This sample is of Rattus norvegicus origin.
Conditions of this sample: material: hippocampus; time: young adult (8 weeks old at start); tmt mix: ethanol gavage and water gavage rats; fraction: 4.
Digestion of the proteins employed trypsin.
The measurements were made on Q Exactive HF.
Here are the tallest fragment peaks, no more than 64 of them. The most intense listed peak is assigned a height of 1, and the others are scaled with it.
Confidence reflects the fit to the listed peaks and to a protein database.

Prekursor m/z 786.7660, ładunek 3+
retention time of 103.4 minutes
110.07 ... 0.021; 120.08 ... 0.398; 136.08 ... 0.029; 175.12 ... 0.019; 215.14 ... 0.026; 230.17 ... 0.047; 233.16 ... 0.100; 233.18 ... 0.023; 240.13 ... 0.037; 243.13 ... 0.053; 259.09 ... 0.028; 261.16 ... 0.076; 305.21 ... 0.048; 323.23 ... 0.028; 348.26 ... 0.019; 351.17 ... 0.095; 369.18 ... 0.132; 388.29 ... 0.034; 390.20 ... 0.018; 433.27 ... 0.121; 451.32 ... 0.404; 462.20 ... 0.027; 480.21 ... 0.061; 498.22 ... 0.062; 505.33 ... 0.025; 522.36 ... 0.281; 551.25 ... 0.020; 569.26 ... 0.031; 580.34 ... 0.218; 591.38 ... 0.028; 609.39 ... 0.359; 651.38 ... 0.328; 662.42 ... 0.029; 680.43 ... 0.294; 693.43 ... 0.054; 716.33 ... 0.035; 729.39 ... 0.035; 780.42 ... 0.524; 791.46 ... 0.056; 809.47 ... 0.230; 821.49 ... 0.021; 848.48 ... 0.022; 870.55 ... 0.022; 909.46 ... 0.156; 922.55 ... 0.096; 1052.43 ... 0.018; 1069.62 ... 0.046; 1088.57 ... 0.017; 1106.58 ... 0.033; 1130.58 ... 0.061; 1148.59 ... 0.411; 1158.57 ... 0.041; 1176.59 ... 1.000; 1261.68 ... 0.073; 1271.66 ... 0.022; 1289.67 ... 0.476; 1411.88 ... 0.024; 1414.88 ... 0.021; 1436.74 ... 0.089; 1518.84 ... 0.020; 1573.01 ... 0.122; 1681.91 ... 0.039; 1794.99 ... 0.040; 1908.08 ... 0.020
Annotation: 451.32 y1; 522.36 y2; 609.39 y3; 680.43 y4; 809.47 y5; 922.55 y6; 1069.62 y7; 433.27 b1; 580.34 b2; 651.38 b3; 780.42 b4; 909.46 b5; 1176.59 b8; 1289.67 b9; 1436.74 b10; 505.33 y2-NH3; 591.38 y3-H2O; 662.42 y4-H2O; 791.46 y5-H2O; 1158.57 b8-H2O; 1271.66 b9-H2O; 1148.59 a8; 1261.68 a9; 215.14 LE-CO internal; 233.16 LF-CO internal; 243.13 LE internal; 259.09 EE internal; 261.16 LF internal; 390.20 FLE internal; 120.08 F immonium; 305.21 whole tag
Possible peptides: {"[TMTpro]-QFAEEN[Ammonia-loss]GLLFLEASAK[TMTpro]": "70%"}
Observed mass: 2357.276 Da